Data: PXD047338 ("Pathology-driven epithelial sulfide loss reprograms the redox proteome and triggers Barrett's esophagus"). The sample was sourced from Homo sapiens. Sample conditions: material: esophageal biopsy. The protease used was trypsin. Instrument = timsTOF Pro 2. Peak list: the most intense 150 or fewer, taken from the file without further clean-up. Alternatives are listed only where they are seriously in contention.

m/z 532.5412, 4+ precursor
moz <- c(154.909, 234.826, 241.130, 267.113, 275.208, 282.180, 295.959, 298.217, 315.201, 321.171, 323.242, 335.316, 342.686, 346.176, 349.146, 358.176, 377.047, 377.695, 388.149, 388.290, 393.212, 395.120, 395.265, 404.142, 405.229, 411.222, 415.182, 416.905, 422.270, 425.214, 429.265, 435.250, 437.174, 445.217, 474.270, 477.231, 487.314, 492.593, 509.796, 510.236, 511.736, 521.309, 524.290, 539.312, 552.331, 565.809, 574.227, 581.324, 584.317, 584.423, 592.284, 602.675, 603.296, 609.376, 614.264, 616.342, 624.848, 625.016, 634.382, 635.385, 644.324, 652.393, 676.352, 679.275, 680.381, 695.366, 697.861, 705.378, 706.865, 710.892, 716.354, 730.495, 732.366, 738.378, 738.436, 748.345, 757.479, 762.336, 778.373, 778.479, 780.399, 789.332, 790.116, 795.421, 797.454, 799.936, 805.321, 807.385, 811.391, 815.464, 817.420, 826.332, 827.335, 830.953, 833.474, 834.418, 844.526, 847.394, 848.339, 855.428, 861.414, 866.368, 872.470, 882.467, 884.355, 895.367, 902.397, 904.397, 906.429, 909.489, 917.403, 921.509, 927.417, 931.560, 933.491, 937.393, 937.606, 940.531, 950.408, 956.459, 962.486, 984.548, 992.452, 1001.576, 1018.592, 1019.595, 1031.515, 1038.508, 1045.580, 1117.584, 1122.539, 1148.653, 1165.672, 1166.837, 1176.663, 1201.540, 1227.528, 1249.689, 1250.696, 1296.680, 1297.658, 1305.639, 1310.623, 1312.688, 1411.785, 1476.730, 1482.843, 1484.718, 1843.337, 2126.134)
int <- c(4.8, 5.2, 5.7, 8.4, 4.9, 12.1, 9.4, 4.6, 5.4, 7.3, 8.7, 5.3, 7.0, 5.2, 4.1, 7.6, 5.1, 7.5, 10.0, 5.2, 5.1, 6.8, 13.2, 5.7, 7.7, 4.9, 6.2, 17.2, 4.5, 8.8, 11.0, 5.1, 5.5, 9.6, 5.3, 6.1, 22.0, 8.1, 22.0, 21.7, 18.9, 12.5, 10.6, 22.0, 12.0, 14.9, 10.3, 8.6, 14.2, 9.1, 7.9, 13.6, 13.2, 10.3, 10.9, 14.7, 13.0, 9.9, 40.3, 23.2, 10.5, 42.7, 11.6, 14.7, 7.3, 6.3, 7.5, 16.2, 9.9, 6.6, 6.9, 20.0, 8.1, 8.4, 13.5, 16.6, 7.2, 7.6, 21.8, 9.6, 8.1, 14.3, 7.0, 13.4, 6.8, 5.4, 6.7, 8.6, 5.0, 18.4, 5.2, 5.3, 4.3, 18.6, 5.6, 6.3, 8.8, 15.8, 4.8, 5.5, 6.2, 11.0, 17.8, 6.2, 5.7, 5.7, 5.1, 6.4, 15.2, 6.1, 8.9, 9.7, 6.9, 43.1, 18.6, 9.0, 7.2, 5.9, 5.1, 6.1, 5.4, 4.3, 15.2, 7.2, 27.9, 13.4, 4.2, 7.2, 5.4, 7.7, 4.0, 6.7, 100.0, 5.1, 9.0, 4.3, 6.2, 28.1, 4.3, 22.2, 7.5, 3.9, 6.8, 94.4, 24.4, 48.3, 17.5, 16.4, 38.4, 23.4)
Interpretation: EKPLALYM[Oxidation]FSSNDKVIKK
Conf.: 0.90
Not ruled out: none
Elemental formula: C97H159N23O28S; Monoisotopic mass: 2126.1446 Da; Protein match: Aldehyde dehydrogenase, dimeric NADP-preferring (ALDH3A1, P30838); Protein's organism: Homo sapiens
Fragment matches: y_10 at 1165.672, y_11 at 1312.688, y_8 at 931.560, b_6 at 652.393, b_6-H2O at 634.382, y_9 at 1018.592, b_6-H2O isotope at 635.385, b_5 at 539.312, y_9^2+ at 509.796, y_6 at 730.495, b_7 at 815.464, b_13-NH3^2+ at 748.345, y_9 isotope at 1019.595, int PLAL at 395.265, b_5-H2O at 521.309, y_7^3+ at 282.180, y_7 at 844.526, y_12^2+ at 738.378, y_12^3+ at 492.593, y_9-NH3 at 1001.576, b_7-H2O at 797.454, y_10-NH3 at 1148.653, int SSND at 404.142, b_8 at 962.486, y_3 at 388.290, y_2 at 275.208